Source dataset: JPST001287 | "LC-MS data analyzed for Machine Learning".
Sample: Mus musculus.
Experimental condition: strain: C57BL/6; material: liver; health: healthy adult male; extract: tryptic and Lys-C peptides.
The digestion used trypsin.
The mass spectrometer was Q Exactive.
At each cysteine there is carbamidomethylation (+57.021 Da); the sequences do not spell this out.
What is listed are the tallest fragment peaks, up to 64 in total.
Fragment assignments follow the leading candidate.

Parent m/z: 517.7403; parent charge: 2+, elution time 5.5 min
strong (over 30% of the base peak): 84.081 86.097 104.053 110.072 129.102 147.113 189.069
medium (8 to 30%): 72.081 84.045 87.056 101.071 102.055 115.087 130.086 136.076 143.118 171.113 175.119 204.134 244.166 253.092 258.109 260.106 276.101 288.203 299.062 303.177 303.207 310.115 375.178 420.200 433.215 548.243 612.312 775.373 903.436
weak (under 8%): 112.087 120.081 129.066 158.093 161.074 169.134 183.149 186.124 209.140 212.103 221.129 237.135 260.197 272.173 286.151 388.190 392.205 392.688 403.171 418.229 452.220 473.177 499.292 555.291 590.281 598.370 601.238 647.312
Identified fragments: 147.113 y1 | 204.134 y2 | 303.207 y3 | 418.229 y4 | 555.291 y5 | 612.312 y6 | 775.373 y7 | 388.190 y7++ | 903.436 y9 | 452.220 y9++ | 189.069 b2 | 260.106 b3 | 129.102 y1-H2O | 130.086 y1-NH3 | 186.124 y2-H2O | 161.074 a2 | 101.071 int(GA-CO) | 129.066 int(GA) | 253.092 int(HD) | 310.115 int(GHD) | 473.177 int(YGHD) | 72.081 V immonium | 84.081 K-NH3 immonium | 104.053 M immonium | 110.072 H immonium | 136.076 Y immonium
Peptide call: MGAYGHDVGK (0.99)
Formula: C44H67N13O14S
Precursor mass error: +0.9 ppm
Explained intensity: 58%
Species: Mus musculus
Order not fixed by the main ion series: none